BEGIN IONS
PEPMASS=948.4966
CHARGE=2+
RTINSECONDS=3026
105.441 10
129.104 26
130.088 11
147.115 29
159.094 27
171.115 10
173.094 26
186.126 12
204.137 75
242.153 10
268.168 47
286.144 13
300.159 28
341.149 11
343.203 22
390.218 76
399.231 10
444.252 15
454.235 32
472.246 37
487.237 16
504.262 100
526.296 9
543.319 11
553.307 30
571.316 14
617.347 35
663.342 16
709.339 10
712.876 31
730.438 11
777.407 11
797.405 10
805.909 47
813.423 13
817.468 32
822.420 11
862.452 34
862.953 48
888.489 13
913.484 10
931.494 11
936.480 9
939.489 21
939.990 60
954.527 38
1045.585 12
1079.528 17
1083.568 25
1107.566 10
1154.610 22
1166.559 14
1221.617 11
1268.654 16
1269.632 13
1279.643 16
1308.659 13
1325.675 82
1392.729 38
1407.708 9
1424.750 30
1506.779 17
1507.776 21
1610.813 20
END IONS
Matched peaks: 129.104 [y1-H2O] | 130.088 [y1-NH3] | 147.115 [y1] | 159.094 [Imm-W] | 171.115 [IG internal] | 173.094 [b2] | 186.126 [y2-H2O] | 204.137 [y2] | 268.168 [b3-H2O] | 286.144 [GEV internal] | 300.159 [IGE internal] | 343.203 [b4] | 390.218 [y3] | 399.231 [IGEV internal] | 444.252 [a5] | 454.235 [b5-H2O] | 472.246 [b5] | 487.237 [y4-NH3] | 504.262 [y4] | 543.319 [a6] | 553.307 [b6-H2O] | 571.316 [b6] | 617.347 [y5] | 663.342 [y12(2+)] | 712.876 [y13(2+)] | 730.438 [y6] | 805.909 [y15(2+)] | 813.423 [b9] | 817.468 [y7] | 862.452 [y16(2+)] | 862.953 [y16(2+) isotope] | 939.489 [parent-H2O(2+)] | 939.990 [parent-NH3(2+)] | 954.527 [y8] | 1079.528 [b11] | 1083.568 [y9] | 1154.610 [y10] | 1166.559 [b12] | 1268.654 [y11] | 1279.643 [b13] | 1308.659 [y12-NH3] | 1325.675 [y12] | 1392.729 [b14] | 1407.708 [y13-NH3] | 1424.750 [y13] | 1506.779 [b15] | 1507.776 [b15 isotope] | 1610.813 [y15]
Top hit: ATIGEVGNAEHSLINWGK
Match confidence: high, 99%
Other candidates: none found
Modified residues: none; Chemical formula: C83H130N24O27; Theoretical neutral mass: 1894.9537 Da; Matched intensity: 89%; Backbone bonds with an ion: 16 of 17; Protein: Large ribosomal subunit protein uL2 (rplB, A0AB35G078); Neutral mass: 1894.979 Da; Residues whose order the peaks leave open: A1-T2

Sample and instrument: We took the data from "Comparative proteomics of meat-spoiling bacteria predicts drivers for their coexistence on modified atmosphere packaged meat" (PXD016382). The sample: material: bacterial cells; medium: meat simulation medium; time: exponential growth phase. Proteins were proteolysed with trypsin. Instrument: Q Exactive HF-X (fragmentation by HCD).